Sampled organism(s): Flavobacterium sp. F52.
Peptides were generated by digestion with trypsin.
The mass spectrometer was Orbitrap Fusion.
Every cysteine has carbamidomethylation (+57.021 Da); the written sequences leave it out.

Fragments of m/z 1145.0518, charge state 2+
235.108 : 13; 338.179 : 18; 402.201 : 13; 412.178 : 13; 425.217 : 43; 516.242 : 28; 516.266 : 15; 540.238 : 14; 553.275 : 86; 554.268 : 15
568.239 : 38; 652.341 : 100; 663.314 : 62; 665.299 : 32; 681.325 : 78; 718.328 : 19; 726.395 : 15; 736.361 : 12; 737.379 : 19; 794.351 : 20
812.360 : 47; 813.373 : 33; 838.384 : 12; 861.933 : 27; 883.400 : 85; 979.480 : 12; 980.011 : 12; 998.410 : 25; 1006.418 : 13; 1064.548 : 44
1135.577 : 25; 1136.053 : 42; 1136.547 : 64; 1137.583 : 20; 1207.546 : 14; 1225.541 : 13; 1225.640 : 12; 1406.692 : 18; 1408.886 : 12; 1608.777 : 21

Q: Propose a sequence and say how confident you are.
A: AFDFSLMAN(deam)GVAGNQIVQSYR
Confidence in the match: 0.95
Could also be: none

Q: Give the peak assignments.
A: FS internal = 235.108, y2 = 338.179, y3 = 425.217, y4 = 553.275, b5 = 568.239, y5 = 652.341, b6-H2O = 663.314, b6 = 681.325, b7-H2O = 794.351, b7 = 812.360, b8 = 883.400, b9 = 998.410, y9 = 1064.548, y10 = 1135.577, prec-H2O 2+ = 1136.053, prec-NH3 2+ = 1136.547, b12-H2O = 1207.546, b12 = 1225.541, y13 = 1406.692, y15 = 1608.777

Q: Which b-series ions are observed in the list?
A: b5, b6, b7, b8, b9 and b12.

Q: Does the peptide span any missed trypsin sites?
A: There are none.

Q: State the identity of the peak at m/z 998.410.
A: For m/z 998.410, the assignment is b9: the first 9 residues (AFDFSLMAN), charge 1+.

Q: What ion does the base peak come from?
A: Ion: y5. m/z: 652.341. Corresponds to the last 5 residues (VQSYR), charge 1+.